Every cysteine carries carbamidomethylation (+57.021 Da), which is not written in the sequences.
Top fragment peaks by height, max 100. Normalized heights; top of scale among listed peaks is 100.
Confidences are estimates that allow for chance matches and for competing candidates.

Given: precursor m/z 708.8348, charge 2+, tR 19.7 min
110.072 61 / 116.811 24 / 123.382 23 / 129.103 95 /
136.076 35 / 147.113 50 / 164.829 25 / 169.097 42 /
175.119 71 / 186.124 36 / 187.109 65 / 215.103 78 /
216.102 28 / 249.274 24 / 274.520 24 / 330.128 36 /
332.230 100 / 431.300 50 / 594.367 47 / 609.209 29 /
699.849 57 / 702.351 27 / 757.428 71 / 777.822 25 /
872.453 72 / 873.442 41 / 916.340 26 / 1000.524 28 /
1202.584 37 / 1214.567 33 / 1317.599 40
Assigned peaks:
y1+ +K: 147.11
y3+ +GK: 332.23
y4+ +V: 431.30
y5+ +Y: 594.37
y6+ +Y: 757.43
y7+ +D: 872.45
y8+ +Q: 1000.52
y10+ +DS: 1202.58
y11+ +D: 1317.60
b2+ +VD: 215.10
b3+ +D: 330.13
y1-H2O+: 129.10
a2+: 187.11
GK internal: 186.12
Imm-Y: 136.08
Potential peptides: {"VDDSQDYYVGKK": "almost certain"}
PTMs: none | Mass error: -1.3 ppm | Matched intensity: 60% | Bonds covered: 10 of 11 | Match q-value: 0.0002 | From protein: Prostate stem cell antigen (PSCA, O43653) | Organism: Homo sapiens | Specificity: one end was not made by the enzyme | Stretches of unproven order: G10-K11

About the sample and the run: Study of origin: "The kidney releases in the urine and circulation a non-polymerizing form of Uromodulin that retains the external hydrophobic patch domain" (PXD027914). The specimen is from Homo sapiens. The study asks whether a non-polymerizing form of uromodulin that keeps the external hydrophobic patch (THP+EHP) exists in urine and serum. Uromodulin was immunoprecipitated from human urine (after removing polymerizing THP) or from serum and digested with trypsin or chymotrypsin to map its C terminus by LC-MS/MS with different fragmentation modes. The proteins were cleaved with trypsin. Ion dissociation was performed by HCD.